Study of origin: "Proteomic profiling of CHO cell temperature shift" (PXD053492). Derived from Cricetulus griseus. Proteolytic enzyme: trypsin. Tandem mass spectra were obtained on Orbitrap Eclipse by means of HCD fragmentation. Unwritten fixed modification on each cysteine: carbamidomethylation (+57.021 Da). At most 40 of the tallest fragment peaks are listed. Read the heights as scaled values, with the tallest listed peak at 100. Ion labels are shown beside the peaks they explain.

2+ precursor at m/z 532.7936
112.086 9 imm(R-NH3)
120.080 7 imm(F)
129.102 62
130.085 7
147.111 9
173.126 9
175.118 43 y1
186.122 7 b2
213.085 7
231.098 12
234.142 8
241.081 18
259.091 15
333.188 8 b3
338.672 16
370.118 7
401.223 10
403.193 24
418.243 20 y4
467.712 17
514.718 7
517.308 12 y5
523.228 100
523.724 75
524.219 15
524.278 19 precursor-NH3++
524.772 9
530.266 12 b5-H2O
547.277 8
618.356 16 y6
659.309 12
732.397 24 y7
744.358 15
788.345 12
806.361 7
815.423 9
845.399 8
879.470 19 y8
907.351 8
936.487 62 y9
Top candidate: KGFNTVATAR (99%)
Modified residues: none
Molecular formula: C46H77N15O14
Calculated monoisotopic mass: 1063.5774 Da
Cleavages seen: 7 of 9
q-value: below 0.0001